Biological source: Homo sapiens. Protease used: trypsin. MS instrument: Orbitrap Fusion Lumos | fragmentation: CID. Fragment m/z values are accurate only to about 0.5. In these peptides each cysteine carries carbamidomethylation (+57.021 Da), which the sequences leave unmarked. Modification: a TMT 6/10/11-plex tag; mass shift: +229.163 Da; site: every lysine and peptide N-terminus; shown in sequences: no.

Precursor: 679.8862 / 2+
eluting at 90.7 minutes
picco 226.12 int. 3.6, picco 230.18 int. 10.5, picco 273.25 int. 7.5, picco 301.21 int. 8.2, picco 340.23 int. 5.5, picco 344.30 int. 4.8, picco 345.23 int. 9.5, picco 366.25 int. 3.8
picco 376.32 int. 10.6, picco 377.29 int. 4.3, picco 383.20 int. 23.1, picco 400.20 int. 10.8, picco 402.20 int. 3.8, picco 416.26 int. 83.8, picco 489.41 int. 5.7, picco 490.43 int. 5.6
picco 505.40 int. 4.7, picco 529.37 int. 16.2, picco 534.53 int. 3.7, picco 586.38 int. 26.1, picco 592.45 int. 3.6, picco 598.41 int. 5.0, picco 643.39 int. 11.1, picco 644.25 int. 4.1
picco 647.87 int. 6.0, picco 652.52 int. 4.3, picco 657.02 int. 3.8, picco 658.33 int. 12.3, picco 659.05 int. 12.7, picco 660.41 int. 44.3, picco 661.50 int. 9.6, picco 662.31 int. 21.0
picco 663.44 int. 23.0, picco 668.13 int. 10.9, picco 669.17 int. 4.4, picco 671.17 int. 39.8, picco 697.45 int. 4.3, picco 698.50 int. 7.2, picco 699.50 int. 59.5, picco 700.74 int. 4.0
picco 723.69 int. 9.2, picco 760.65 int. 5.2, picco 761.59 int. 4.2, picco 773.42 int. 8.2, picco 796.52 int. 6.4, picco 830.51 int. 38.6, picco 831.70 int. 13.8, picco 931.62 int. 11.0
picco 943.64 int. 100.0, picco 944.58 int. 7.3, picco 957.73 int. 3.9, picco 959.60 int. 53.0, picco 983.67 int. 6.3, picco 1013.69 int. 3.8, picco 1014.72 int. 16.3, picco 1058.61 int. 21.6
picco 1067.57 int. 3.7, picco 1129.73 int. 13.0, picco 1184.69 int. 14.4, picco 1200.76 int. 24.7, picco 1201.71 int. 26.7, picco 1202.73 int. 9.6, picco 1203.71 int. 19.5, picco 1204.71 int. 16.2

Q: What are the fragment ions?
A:
y(3) +PQR	400.20
y(5) +PY	660.41
y(6) +L	773.42
y(7) +G	830.51
y(8) +I	943.64
y(9) +D	1058.61
b(1) +A	301.21
b(2) +D	416.26
b(3) +I	529.37
b(4) +G	586.38
b(5) +L	699.50
b(6) +P	796.52
b(7) +Y	959.60
b(9) +PQ	1184.69
y(3)-NH3	383.20
y(5)-NH3	643.39
a(1)	273.25
a(7)	931.62
parent-H2O^2+	671.17
y(5)-NH3 iso1	644.25
y(5) iso1	661.50
y(7) iso1	831.70
y(8) iso1	944.58

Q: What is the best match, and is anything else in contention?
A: ADIGLPYPQR, probability 0.99

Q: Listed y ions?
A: y3, y5, y6, y7, y8 and y9.